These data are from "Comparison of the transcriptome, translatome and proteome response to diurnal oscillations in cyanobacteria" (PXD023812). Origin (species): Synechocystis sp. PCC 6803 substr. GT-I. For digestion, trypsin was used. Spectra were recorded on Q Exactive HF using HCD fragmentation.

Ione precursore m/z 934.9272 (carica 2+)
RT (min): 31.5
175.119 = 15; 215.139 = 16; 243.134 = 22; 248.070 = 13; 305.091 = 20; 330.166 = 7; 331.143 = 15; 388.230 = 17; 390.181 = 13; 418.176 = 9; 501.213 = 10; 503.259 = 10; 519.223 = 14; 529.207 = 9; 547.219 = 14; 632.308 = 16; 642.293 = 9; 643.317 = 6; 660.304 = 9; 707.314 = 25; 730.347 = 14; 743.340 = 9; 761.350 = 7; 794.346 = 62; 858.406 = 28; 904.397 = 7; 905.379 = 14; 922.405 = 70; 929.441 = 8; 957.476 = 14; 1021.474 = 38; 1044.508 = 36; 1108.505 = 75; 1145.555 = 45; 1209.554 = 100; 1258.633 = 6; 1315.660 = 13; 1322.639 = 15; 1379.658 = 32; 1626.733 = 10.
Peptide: LESC[Carbamidomethyl]GLTSVQSGM[Oxidation]DNVR - very strong, 99%
Chemical formula: C73H125N23O30S2 | Mass error: -0.3 ppm | Matched intensity: 97% | Bond coverage: 13 of 16 | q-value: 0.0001 | Source protein: Ferredoxin--nitrite reductase (nirA, Q55366) | Residues: 113-129
Annotated peaks: {"y1": 175.12, "a2": 215.14, "b2": 243.13, "SC[Carbamidomethyl] internal": 248.07, "SC[Carbamidomethyl]G internal": 305.09, "b3": 330.17, "C[Carbamidomethyl]GL internal": 331.14, "y3": 388.23, "SC[Carbamidomethyl]GL internal": 418.18, "y4": 503.26, "a5": 519.22, "b5-H2O": 529.21, "b5": 547.22, "a6": 632.31, "b6-H2O": 642.29, "y6-CH4SO": 643.32, "b6": 660.30, "y6": 707.31, "y7-CH4SO": 730.35, "b7-H2O": 743.34, "b7": 761.35, "y7": 794.35, "y8-CH4SO": 858.41, "y8-H2O": 904.40, "y8-NH3": 905.38, "y8": 922.41, "b9-H2O": 929.44, "y9-CH4SO": 957.48, "y9": 1021.47, "y10-CH4SO": 1044.51, "y10": 1108.51, "y11-CH4SO": 1145.56, "y11": 1209.55, "y12-CH4SO": 1258.63, "y13-CH4SO": 1315.66, "y12": 1322.64, "y13": 1379.66, "y15": 1626.73}